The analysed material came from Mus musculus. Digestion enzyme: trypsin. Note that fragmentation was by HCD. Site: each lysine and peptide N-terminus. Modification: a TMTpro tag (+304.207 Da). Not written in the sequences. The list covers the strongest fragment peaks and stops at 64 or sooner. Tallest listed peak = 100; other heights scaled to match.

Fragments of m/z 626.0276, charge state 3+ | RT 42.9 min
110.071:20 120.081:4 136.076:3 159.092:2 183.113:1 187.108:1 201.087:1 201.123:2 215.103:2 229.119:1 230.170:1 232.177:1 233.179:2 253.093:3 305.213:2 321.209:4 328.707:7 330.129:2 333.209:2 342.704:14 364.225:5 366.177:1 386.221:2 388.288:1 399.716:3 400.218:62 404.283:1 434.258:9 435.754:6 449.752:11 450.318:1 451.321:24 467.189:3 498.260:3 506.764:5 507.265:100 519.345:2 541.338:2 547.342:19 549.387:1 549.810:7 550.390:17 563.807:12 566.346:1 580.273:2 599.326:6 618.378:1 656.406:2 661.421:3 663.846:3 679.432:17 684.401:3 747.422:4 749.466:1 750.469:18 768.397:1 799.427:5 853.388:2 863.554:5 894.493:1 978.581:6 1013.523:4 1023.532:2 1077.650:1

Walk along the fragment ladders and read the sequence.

The neutral mass of the precursor (m/z 626.0276, 3+) is 1875.061 Da.

y series, C-terminal residue first, counted from water plus a proton (19.018):
y1 451.321: +432.303 = K(+304.21)
y2 550.390: +99.069 = V
y3 679.432: +129.042 = E
y4 750.469: +71.037 = A
y5 863.554: +113.085 = L/I
y6 978.581: +115.027 = D
y7 1077.650: +99.069 = V
Difference between MH+ and the last y ion: 798.42 = a stretch of undetermined residues

b series, read from the N-terminus, starting from a proton (1.007):
b1 434.258: +433.251 = E with the terminal +304.21
b2 547.342: +113.084 = L/I
b3 684.401: +137.059 = H
b4 799.427: +115.026 = D
b6 1013.523: +214.096 = a gap consistent with D + V

For the matched peptide, ELHDVDLAEVK, the calculated mass is 1875.060 Da. The ladders do not distinguish L from I.

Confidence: almost certain
Labelled peaks: 451.321 -> y1; 550.390 -> y2; 679.432 -> y3; 750.469 -> y4; 863.554 -> y5; 978.581 -> y6; 1077.650 -> y7; 434.258 -> b1; 547.342 -> b2; 684.401 -> b3; 342.704 -> b3 2+; 799.427 -> b4; 400.218 -> b4 2+; 449.752 -> b5 2+; 1013.523 -> b6; 507.265 -> b6 2+; 563.807 -> b7 2+; 599.326 -> b8 2+; 663.846 -> b9 2+; 661.421 -> y3-H2O; 498.260 -> b6-H2O 2+; 519.345 -> a2; 656.406 -> a3; 187.108 -> int DV-CO; 201.087 -> int AE; 201.123 -> int DL-CO; 215.103 -> int DV; 229.119 -> int DL; 253.093 -> int HD; 330.129 -> int DVD; 366.177 -> int LHD; 467.189 -> int HDVD; 110.071 -> immonium H; 305.213 -> intact tag